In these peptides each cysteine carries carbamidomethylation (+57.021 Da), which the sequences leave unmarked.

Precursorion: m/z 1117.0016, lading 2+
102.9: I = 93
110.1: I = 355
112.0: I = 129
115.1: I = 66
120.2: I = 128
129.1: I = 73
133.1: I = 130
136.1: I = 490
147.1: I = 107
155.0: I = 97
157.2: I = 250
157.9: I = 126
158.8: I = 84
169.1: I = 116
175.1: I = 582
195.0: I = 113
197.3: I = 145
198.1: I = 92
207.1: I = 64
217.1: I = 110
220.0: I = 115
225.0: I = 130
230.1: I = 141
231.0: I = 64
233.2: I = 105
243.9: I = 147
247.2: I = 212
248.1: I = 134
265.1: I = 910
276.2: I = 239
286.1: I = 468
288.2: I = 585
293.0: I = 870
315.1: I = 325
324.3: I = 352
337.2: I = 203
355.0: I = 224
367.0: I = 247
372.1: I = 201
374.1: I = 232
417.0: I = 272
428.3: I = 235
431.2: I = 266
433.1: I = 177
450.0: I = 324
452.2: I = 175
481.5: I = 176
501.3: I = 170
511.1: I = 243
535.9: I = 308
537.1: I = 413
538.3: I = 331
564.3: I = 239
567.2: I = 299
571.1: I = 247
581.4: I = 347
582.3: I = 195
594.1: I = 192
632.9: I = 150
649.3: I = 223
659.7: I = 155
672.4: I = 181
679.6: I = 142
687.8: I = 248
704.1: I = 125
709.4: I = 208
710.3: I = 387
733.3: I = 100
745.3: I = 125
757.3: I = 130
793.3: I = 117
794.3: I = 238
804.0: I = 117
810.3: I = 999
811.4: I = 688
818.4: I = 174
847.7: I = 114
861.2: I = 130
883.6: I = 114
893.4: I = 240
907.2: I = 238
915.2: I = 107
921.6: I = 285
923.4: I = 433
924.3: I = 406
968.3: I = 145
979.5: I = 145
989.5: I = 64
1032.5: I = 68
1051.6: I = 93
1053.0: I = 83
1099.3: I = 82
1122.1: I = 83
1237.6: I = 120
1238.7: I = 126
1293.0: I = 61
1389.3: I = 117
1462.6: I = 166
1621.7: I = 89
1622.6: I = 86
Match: EYVGYCSHWQLTQMFQR
Match confidence: very strong, 99%
Mods: only the fixed ones; Monoisotopic mass: 2231.9881 Da; Precursor mass error: +0.3 ppm; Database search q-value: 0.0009; Residues whose order the peaks leave open: E1-Y2, G4-Y5, C6-S7, F15-Q16
Identified fragments:
y6	810.3
a2	265.1
b2	293.0
y1	175.1
imm. Y	136.1
y2-17	286.1
y7	923.4
imm. H	110.1
y4	581.4
y3	450.0
y14^2	921.6
b4-18	431.2
y10^2	687.8
b3-18	374.1
y5	709.4
b5-18	594.1
y3-17	433.1
imm. F	120.2
y1-17	157.9
y9	1237.6
y6-17	793.3
y8	1051.6
y12	1621.7
y12+i	1622.6

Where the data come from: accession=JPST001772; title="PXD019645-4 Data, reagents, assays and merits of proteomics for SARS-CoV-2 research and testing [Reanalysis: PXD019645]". For digestion, trypsin was used. The mass spectrometer was Orbitrap Fusion Lumos. Fragment m/z values are accurate only to about 0.5.